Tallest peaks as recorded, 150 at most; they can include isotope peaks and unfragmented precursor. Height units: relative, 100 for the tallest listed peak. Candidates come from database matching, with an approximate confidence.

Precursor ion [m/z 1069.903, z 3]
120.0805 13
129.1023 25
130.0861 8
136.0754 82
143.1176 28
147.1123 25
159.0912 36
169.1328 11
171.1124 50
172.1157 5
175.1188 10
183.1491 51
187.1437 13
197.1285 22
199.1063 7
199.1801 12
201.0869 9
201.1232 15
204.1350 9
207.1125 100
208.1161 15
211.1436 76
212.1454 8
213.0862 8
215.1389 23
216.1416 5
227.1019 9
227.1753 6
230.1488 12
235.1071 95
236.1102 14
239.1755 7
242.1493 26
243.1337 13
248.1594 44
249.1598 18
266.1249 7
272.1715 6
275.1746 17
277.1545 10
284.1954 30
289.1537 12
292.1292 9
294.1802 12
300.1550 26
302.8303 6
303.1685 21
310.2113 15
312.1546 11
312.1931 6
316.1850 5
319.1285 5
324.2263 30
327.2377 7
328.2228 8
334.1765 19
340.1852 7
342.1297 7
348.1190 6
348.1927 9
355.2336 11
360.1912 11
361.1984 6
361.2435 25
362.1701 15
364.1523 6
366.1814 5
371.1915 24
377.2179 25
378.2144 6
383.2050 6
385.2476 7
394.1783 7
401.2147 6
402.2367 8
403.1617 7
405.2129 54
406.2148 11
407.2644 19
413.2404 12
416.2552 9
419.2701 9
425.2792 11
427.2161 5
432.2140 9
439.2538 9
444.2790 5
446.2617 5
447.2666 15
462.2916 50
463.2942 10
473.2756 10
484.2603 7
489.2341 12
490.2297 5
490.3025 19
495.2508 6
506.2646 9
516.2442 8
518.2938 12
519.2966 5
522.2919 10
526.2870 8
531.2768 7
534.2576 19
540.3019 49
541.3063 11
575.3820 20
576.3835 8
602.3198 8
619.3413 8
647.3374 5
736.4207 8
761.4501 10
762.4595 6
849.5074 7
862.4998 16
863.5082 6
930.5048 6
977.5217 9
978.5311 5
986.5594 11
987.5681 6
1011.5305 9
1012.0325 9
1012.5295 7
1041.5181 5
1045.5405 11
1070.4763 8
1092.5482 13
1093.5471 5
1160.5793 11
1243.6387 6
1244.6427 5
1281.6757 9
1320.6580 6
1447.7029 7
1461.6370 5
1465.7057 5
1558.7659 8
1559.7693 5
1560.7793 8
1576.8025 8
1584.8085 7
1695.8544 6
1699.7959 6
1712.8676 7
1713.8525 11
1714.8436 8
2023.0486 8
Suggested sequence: AYIGLEPLITDPVLHQQNIDDTWLTLTK, 99%
Elemental formula: C147H231N35O45
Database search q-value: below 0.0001
Source protein: Lipoprotein (PMI3692, B4EXP2)
Protein positions: 68-95
Taxon: Proteus mirabilis
Peak identities: 129.1023: y1-H2O, 130.0861: y1-NH3, 136.0754: imm. Y, 147.1123: y1, 159.0912: imm. W, 207.1125: a2, 208.1161: a2 13C, 230.1488: y2-H2O, 235.1071: b2, 236.1102: b2 13C, 248.1594: y2, 284.1954: IGL internal, 300.1550: GLE internal, 310.2113: PVL internal, 312.1546: DPV internal, 316.1850: TLT internal, 324.2263: PLI internal, 328.2228: LIT internal, 334.1765: YIG internal, 340.1852: LEP internal, 348.1927: b3, 361.2435: y3, 377.2179: a4, 383.2050: TWL-H2O internal, 401.2147: TWL internal, 403.1617: DTW internal, 405.2129: b4, 406.2148: b4 13C, 413.2404: IGLE internal, 427.2161: ITDP internal, 444.2790: y4-H2O, 447.2666: PVLH internal, 462.2916: y4, 463.2942: y4 13C, 490.3025: a5, 516.2442: DTWL internal, 518.2938: b5, 519.2966: b5 13C, 540.3019: PLITD internal, 541.3063: PLITD internal 13C, 575.3820: y5, 576.3835: y5 13C, 619.3413: a6, 647.3374: b6, 761.4501: y6, 762.4595: y6 13C, 862.4998: y7, 863.5082: y7 13C, 977.5217: y8, 978.5311: y8 13C, 1011.5305: y17++, 1012.0325: y17++ 13C, 1012.5295: y17++ 13C2, 1092.5482: y9, 1093.5471: y9 13C, 1558.7659: y13-NH3, 1559.7693: y13-NH3 13C, 1560.7793: y13-NH3 13C2, 1695.8544: y14-NH3, 1712.8676: y14

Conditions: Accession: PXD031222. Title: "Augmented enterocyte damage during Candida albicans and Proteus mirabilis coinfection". Species in the dataset: Candida albicans and Proteus mirabilis HI4320. The sample: strain: HI4320; medium: KBM cell culture medium; treatment: none (unconditioned medium); time: 5 h. The digesting enzyme was trypsin. MS used: Q Exactive HF.